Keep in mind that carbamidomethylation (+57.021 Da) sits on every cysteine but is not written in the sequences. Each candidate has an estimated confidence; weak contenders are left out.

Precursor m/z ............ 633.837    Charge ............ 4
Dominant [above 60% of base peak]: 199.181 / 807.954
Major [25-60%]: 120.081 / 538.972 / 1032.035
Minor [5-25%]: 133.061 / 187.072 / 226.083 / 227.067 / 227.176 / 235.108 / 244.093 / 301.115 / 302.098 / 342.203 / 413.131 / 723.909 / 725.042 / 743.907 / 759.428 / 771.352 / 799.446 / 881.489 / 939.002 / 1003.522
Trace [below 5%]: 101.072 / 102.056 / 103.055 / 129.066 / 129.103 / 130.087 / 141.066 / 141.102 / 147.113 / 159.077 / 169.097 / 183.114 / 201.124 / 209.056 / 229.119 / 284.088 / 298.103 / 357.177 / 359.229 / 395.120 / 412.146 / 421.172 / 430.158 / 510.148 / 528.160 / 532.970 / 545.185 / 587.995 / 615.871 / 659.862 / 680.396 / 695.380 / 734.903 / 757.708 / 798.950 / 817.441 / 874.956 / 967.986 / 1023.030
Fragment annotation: y14++ = 807.954 | a2+ = 199.181 | imm(F) = 120.081 | y18++ = 1032.035 | y14+++ = 538.972 | internal-DQ = 244.093 | y15++ = 881.489 | y13++ = 759.428 | b2+ = 227.176 | y16++ = 939.002 | y12++ = 723.909 | internal-GED = 302.098 | internal-DQG = 301.115 | b7+ = 771.352 | y14-NH3++ = 799.446 | b3+ = 342.203 | internal-GE = 187.072 | y17++ = 1003.522 | internal-PA-CO = 141.102 | internal-DQGE = 430.158 | internal-PA = 169.097 | y15+++ = 587.995 | internal-LD = 229.119 | internal-AS = 159.077 | imm(Q) = 101.072 | y1+ = 147.113 | y14-H2O++ = 798.950 | internal-GED-H2O = 284.088 | y10++ = 615.871 | y1-NH3+ = 130.087 | y1-H2O+ = 129.103 | internal-LDQ = 357.177 | imm(E) = 102.056 | internal-AS-H2O = 141.066 | internal-LD-CO = 201.124 | y18-H2O++ = 1023.030 | y11++ = 680.396
Putative peptide: ILDQGEDFPASEMTRIARLIEK
ID confidence: 99%
Mods: none | Calculated mass: 2531.3054 Da | Share of listed intensity explained: 78% | Cleavages seen: 12 of 21 | Protein: Endoplasmic reticulum resident protein 29 (ERP29, P30040) | Position in protein: 209-230 | Species: Homo sapiens | Neutral mass: 2531.319 Da | Stretches of unproven order: M13-E21

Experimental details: The sample comes from Homo sapiens. Experimental condition: method: Q Exactive, LC-MS/MS. The protease used was trypsin. Precursors were fragmented using HCD.